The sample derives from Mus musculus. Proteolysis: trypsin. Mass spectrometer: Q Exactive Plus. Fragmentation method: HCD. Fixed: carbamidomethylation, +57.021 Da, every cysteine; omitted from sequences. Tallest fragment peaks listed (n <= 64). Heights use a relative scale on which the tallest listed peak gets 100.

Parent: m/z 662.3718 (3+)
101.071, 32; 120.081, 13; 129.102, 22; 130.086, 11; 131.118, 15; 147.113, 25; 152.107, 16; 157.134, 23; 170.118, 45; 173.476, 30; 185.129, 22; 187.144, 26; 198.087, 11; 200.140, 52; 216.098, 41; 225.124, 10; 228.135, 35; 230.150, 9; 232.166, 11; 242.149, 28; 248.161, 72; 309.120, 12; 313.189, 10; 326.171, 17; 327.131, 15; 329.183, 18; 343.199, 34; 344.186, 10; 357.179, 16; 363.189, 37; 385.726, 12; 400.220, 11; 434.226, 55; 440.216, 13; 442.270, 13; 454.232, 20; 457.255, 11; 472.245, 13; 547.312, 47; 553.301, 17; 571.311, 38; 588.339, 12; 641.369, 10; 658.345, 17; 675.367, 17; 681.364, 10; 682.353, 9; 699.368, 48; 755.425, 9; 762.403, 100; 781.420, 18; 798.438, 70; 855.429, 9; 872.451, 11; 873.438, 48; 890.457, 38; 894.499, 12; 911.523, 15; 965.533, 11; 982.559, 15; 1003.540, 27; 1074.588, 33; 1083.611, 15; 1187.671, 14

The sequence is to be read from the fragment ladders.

Neutral mass 1984.094 Da (precursor m/z 662.3718, 3+).

Take water plus a proton (19.018) as the start and read the y series from the C-terminus:
y1 147.113: +128.095 = K
y2 248.161: +101.048 = T
y3 363.189: +115.028 = D
y4 434.226: +71.037 = A
y5 547.312: +113.086 = L/I
y6 675.367: +128.055 = Q
y7 762.403: +87.036 = S
y8 890.457: +128.054 = Q
y9 1003.540: +113.083 = L/I
y10 1074.588: +71.048 = A
y11 1187.671: +113.083 = L/I
Step from the last y ion to MH+: 797.43 = a gap that this step does not resolve

b ladder, starting at 1.007 for a proton, read from the N-terminus:
b2 228.135: +227.128 = a gap consistent with A + R, or L/I + N, or Q + V
b3 357.179: +129.044 = E
b? 571.311: +214.132 = a gap consistent with L/I + T
b? 699.368: +128.057 = Q
b? 798.438: +99.070 = V
b? 911.523: +113.085 = L/I
b? 982.559: +71.036 = A

From these steps alone: [gap 227.128]E[gap 214.132]QVLALQSQLADTK. I and L are not distinguished.

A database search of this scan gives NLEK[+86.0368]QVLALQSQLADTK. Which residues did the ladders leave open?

227.128 = NL (calculated 227.127)
214.132 = K[+86.0368] (calculated 214.132)
Peptide mass: 1984.084 Da (calculated).

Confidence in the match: 0.90
Peak assignments: imm. Q (101.071), y1-18 (129.102), y1-17 (130.086), y1 (147.113), int. LA-28 (157.134), int. LA (185.129), int. QS-18 (198.087), a2 (200.140), int. QS (216.098), b2 (228.135), y2-18 (230.150), int. LQ (242.149), y2 (248.161), int. ALQ (313.189), int. EK[+86.0368]-18 (326.171), a3 (329.183), int. K[+86.0368]Q (343.199), int. EK[+86.0368] (344.186), b3 (357.179), y3 (363.189), int. ALQS (400.220), y4 (434.226), int. K[+86.0368]QV (442.270), int. EK[+86.0368]Q-18 (454.232), int. EK[+86.0368]Q (472.245), y5 (547.312), b4-18 (553.301), b4 (571.311), y6-17 (658.345), y6 (675.367), b5-18 (681.364), b5 (699.368), y7 (762.403), b6-17 (781.420), b6 (798.438), y8-18 (872.451), y8-17 (873.438), y8 (890.457), b7-17 (894.499), b7 (911.523), b8-17 (965.533), b8 (982.559), y9 (1003.540), y10 (1074.588), y11 (1187.671)